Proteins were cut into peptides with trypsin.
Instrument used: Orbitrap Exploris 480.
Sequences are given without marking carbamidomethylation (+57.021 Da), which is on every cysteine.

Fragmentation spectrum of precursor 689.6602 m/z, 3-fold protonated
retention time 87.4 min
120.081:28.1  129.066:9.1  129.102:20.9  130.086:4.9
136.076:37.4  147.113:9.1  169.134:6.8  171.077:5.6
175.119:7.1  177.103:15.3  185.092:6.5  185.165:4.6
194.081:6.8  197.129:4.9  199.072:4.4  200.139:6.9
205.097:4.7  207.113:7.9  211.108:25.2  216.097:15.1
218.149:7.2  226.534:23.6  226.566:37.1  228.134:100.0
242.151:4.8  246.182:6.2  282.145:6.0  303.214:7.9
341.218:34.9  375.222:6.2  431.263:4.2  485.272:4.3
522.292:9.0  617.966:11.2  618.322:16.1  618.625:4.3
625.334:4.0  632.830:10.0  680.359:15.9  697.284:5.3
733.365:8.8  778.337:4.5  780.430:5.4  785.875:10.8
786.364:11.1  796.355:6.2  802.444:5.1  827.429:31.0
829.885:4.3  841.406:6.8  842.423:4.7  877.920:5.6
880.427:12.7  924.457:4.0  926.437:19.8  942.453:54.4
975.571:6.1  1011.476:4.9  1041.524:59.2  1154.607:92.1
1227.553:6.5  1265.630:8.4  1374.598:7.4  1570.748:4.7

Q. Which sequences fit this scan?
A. TNPPSPVFSEMFDWEKR (99%)

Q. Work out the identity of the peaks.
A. 120.081 = immonium F; 175.119 = y1; 199.072 = b2-NH3; 216.097 = b2; 303.214 = y2; 617.966 = y15+++; 733.365 = y5; 785.875 = y12++; 877.920 = y14++; 880.427 = y6; 926.437 = y15++; 1011.476 = y7; 1227.553 = y9; 1374.598 = y10; 1570.748 = y12